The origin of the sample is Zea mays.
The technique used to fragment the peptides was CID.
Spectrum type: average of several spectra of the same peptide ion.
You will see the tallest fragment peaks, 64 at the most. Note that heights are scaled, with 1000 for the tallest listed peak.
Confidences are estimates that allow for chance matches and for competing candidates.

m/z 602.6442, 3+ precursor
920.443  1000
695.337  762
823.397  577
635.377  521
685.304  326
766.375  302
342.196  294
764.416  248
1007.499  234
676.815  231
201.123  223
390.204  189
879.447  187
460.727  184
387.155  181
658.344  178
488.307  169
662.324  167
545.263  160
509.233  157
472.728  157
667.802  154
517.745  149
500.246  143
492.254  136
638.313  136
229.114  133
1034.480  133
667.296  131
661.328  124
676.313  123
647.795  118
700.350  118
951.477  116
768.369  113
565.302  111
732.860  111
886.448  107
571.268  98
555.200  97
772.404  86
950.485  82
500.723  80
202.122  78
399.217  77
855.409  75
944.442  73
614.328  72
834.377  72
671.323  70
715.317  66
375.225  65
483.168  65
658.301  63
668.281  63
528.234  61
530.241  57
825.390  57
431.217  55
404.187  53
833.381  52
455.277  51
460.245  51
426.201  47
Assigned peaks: y4+ at 390.204, y6+ at 638.313, y7+ at 695.337, y8+ at 766.375, y9+ at 823.397, y10+ at 920.443, y10++ at 460.727, y11+ at 1034.480, y11++ at 517.745, y13++ at 647.795, y14++ at 676.313, y15++ at 732.860, b2+ at 229.114, b3+ at 342.196, b4+ at 455.277, b7+ at 772.404, b8+ at 886.448, y11-NH3++ at 509.233, y14-H2O++ at 667.296, y14-NH3++ at 667.802, a2+ at 201.123, int(IGPY) at 431.217, a2+ isotope at 202.122
Suggested sequence: DILIGPYNPGAGFTGGTR
Conf.: high
Alternatives: n/a
Intensity explained: 51%
Bonds covered: 11 of 17